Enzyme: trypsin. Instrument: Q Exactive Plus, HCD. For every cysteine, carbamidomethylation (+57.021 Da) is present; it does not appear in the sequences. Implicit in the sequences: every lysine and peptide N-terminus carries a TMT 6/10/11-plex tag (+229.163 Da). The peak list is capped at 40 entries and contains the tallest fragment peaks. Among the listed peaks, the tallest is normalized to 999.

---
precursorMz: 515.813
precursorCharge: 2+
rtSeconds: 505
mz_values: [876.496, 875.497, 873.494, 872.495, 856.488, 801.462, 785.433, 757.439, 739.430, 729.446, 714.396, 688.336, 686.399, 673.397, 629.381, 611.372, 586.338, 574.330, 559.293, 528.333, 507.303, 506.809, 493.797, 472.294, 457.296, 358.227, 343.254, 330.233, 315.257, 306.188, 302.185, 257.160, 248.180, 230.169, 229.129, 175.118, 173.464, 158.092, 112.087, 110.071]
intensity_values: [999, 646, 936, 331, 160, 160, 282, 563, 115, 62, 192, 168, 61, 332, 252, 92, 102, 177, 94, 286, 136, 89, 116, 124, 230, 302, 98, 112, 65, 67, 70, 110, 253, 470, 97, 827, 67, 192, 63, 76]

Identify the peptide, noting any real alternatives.
QVATQVR (very high)

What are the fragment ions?
ion	m/z
y1 +R	175.118
y5	574.330
y6 +V	673.397
b1 +Q	358.227
b2 +V	457.296
b3 +A	528.333
b4 +T	629.381
b5 +Q	757.439
y1-NH3	158.092
y2-NH3	257.160
b4-H2O	611.372
b5-H2O	739.430
a1	330.233
a5	729.446
precursor-H2O²⁺	506.809
precursor-NH3²⁺	507.303
imm R-NH3	112.087
whole tag	230.169

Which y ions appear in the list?
y1, y5 and y6.